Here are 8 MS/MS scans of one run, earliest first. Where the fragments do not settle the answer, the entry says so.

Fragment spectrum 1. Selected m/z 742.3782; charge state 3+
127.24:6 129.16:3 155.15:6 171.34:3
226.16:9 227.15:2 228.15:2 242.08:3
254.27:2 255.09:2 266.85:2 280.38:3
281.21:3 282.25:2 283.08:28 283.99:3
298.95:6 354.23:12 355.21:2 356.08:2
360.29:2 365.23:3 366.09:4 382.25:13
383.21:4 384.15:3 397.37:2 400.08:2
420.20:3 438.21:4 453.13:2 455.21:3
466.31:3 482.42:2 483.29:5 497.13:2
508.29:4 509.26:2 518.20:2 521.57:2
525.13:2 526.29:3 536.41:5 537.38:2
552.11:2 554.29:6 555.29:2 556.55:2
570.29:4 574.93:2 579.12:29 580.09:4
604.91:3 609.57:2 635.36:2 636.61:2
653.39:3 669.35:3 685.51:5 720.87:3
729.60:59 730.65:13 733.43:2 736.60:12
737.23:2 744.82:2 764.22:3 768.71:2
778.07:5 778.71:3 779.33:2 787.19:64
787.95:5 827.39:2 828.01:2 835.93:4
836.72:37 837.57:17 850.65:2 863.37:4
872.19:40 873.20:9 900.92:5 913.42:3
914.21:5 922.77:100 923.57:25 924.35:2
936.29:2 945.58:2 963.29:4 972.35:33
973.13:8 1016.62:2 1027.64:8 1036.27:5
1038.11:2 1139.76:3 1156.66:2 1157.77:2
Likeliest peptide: GPQVTAVN(deam)SVDTSTAEAAPPRR (90%)
Share of listed intensity explained: 62%; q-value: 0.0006; Observed mass: 2224.113 Da
Marked peaks:
155.15	b2
283.08	b3
354.23	a4
365.23	b4-NH3
382.25	b4
383.21	b4 isotope
483.29	b5
554.29	b6
555.29	b6 isotope
579.12	y11++
635.36	b7-H2O
653.39	b7
729.60	y14++
736.60	p-H2O+++
787.19	y15++
836.72	y16++
872.19	y17++
922.77	y18++
972.35	y19++
1036.27	y20++
1156.66	y11

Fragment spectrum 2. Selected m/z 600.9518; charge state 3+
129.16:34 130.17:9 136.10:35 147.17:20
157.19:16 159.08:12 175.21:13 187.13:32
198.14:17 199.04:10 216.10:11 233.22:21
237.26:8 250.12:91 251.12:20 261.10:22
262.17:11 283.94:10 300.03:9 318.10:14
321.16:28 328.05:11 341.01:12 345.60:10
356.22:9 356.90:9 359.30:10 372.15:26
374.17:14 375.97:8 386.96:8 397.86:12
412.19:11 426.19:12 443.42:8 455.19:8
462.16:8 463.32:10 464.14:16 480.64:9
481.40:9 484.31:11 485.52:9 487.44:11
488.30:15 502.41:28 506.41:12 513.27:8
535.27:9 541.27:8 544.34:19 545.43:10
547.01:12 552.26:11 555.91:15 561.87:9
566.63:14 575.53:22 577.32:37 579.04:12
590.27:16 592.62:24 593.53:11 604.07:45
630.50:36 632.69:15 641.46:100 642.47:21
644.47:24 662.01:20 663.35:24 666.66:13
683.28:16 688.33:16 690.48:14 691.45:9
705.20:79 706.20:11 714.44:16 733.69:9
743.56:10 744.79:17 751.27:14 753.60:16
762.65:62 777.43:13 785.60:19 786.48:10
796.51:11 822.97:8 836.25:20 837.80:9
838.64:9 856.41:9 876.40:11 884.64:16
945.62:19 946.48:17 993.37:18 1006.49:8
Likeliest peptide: NYDSN(deam)NFSDLKQINK (50%); NYDSNN(deam)FSDLKQINK (40%); N(deam)YDSNNFSDLKQINK (5%)
Observed mass: 1799.834 Da
Marked peaks for the leading candidate:
129.16	y1-H2O
136.10	imm Y
147.17	y1
250.12	a2
484.31	y4-H2O
502.41	y4
547.01	y9++
577.32	b10-H2O++ or b5-H2O
604.07	y10++
630.50	y5
641.46	b11-H2O++
705.20	y12++
714.44	b12++
743.56	y6
762.65	y13++
856.41	b7
945.62	y8

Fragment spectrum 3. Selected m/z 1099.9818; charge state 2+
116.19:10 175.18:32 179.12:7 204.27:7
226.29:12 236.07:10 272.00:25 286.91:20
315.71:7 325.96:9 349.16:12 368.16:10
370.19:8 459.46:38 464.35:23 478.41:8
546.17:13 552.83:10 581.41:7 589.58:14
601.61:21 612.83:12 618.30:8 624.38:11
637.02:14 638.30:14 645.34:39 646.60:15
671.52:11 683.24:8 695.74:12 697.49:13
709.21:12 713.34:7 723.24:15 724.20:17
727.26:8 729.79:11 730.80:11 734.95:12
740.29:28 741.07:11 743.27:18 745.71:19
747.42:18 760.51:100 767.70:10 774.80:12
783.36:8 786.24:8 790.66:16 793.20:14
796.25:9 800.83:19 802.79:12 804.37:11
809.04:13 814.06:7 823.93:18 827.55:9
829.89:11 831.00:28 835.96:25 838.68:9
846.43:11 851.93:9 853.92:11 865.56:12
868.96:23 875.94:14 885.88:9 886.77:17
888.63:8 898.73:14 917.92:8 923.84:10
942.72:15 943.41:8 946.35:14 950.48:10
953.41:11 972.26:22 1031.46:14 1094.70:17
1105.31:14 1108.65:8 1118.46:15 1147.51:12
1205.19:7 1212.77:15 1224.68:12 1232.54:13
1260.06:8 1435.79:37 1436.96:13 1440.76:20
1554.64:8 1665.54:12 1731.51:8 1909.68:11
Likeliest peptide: TSTLNQDQSDYWN(deam)GEVGQR (95%)
Share of listed intensity explained: 19%; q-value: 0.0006; Observed mass: 2197.949 Da
Marked peaks:
175.18	y1
459.46	y4
612.83	y10++
645.34	y6 or b6
760.51	y7 or b7
888.63	b8
946.35	y8
1224.68	y10
1554.64	b13 or y13
1909.68	y16

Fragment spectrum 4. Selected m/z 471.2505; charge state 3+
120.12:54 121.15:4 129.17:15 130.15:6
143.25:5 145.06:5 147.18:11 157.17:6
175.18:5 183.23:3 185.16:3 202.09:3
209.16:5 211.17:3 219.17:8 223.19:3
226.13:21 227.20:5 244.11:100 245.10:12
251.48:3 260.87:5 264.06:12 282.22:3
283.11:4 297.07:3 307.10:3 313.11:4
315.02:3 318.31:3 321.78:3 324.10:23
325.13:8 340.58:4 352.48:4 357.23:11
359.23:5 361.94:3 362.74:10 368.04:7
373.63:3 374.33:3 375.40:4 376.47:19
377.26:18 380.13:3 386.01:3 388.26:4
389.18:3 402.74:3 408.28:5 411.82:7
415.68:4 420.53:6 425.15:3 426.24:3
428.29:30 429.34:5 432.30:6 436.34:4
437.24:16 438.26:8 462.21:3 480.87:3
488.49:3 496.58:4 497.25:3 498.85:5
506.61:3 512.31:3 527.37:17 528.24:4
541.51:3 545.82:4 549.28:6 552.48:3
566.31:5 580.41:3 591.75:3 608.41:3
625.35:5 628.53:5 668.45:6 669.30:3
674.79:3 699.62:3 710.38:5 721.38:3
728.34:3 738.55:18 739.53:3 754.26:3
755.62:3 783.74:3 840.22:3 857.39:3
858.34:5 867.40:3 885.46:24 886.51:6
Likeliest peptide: WHIEN(deam)GFVAIPK (90%)
Share of listed intensity explained: 50%; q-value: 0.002; Observed mass: 1410.730 Da
Marked peaks:
120.12	imm F
129.17	y1-H2O
147.18	y1
226.13	y2-H2O
244.11	y2
264.06	y5++
324.10	b2
357.23	y3
428.29	y4
429.34	y4 isotope
437.24	b3
527.37	y5
566.31	b4
738.55	b6
739.53	b6 isotope
885.46	b7
886.51	b7 isotope

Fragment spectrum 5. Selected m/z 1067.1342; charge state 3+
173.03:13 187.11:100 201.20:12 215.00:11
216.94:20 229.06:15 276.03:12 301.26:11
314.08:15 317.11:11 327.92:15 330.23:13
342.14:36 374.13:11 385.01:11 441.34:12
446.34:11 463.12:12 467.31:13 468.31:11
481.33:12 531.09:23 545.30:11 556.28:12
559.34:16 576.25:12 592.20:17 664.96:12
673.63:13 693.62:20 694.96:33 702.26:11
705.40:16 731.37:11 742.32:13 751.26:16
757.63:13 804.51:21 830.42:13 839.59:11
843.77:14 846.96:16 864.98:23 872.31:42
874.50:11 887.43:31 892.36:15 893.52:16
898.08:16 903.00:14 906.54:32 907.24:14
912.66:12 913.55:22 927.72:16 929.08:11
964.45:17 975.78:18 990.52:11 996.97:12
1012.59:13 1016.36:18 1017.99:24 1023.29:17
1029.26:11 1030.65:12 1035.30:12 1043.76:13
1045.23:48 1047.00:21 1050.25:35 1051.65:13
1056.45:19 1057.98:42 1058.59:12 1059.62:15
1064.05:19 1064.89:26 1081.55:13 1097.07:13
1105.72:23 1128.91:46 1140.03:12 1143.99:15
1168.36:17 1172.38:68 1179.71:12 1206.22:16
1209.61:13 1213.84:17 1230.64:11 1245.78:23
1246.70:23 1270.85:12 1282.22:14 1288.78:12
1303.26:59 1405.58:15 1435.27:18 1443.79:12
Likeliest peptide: TLDTYDFSDTDIC(cam)LM(ox)SAGGETSKEWSPR isolated at M+1 (35%); none of these (65%)
Observed mass: 3198.381 Da (M+1 peak)
Marked peaks:
187.11	a2
215.00	b2
330.23	b3
342.14	y3-NH3
545.30	y4
576.25	b5-H2O
906.54	y16++
990.52	y8
1058.59	b9
1128.91	y20++
1172.38	y21++
1245.78	y22++
1303.26	y23++
1435.27	y25++

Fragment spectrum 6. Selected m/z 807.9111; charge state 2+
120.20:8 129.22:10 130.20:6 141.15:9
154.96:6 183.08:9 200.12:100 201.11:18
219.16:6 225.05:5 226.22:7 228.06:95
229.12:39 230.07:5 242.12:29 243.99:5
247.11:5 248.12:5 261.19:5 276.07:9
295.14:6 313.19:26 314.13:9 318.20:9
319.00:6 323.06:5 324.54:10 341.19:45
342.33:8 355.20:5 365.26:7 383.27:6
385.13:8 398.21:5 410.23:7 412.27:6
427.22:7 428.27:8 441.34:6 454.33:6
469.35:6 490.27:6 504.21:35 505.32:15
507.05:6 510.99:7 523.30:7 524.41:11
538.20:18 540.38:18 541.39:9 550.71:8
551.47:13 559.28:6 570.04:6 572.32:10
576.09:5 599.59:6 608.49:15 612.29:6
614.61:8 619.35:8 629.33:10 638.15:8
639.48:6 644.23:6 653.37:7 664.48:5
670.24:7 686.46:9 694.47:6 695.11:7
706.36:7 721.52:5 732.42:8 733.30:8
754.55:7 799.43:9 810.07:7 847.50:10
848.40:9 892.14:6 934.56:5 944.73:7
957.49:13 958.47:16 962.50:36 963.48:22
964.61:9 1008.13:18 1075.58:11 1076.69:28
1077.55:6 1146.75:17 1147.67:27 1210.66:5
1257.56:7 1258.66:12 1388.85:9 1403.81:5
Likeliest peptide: NIIQALN(deam)DLDWGNK (95%)
Share of listed intensity explained: 44%; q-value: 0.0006; Taxon: Methylorubrum extorquens; Observed mass: 1613.808 Da
Marked peaks:
129.22	y1-H2O
200.12	a2
228.06	b2
261.19	y2
313.19	a3
318.20	y3
341.19	b3
441.34	a4
469.35	b4
504.21	y4
505.32	y4 isotope
523.30	b5-NH3
538.20	y9++
540.38	b5
619.35	y5
653.37	b6
694.47	y12++
732.42	y6
847.50	y7
962.50	y8
963.48	y8 isotope
1075.58	y9
1146.75	y10
1257.56	y11-NH3

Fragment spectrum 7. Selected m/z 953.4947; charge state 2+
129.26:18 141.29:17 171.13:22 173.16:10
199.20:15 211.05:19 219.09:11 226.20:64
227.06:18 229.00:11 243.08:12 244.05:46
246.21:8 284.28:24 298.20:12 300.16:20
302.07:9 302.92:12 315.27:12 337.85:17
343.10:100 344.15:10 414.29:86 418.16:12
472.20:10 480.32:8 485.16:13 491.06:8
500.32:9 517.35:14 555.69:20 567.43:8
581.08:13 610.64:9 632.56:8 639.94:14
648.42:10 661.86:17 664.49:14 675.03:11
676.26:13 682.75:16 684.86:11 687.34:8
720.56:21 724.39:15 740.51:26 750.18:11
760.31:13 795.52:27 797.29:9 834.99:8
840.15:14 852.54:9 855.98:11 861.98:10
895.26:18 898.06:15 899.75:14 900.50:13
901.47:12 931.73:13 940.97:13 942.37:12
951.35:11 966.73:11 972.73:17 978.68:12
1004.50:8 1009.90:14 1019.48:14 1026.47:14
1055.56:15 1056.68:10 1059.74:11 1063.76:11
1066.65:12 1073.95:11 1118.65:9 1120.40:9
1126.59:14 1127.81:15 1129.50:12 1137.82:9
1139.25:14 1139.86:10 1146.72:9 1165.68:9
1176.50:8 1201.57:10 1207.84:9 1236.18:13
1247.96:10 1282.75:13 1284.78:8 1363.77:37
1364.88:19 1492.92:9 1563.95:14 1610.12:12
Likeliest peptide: (carb)-SIVAEPEAGTIYDGTIVK (90%)
Share of listed intensity explained: 30%; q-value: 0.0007; Taxon: Methylorubrum extorquens; Observed mass: 1904.975 Da
Marked peaks:
226.20	b2-H2O
244.05	b2
246.21	y2
315.27	a3
343.10	b3
414.29	b4
500.32	y5-NH3
517.35	y5
632.56	y6
795.52	y7
1066.65	y10
1363.77	y13
1364.88	y13 isotope
1492.92	y14
1563.95	y15

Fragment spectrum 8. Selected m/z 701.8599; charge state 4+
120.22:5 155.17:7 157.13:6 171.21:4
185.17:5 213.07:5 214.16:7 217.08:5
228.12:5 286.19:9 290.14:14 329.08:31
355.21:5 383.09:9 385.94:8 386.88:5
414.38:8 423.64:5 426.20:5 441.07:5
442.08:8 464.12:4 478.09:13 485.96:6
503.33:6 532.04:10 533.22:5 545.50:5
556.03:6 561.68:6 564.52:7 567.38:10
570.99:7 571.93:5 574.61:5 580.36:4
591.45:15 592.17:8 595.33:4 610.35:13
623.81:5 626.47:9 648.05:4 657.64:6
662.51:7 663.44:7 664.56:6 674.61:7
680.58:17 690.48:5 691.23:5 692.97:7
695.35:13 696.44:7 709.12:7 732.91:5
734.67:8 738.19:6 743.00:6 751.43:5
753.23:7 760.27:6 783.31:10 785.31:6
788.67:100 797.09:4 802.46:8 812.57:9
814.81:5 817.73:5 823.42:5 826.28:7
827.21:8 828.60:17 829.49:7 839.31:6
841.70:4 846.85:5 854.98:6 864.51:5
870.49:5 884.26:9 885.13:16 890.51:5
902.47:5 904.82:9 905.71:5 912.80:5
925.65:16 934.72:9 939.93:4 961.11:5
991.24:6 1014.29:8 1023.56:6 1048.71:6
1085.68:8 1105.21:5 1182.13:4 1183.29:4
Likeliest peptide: (carb)-GIDLPGLDLVIHADLPHDAEVMQHR (80%); none of these (20%)
Observed mass: 2803.410 Da
Marked peaks:
214.16	b2
286.19	y4++
329.08	b3
442.08	b4
610.35	y10++
788.67	y21+++
828.60	y14++
870.49	y7
885.13	y15++
925.65	y16-H2O++
934.72	y16++
1048.71	y18++
1182.13	y21++

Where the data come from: Species of origin: Methylorubrum extorquens PA1. Sample details: strain: PA1; material: bacterial cells. Peptides were generated by digestion with trypsin. Fragmentation was carried out by HCD, with Orbitrap Fusion as the instrument. Fragment tolerance: 0.5 m/z.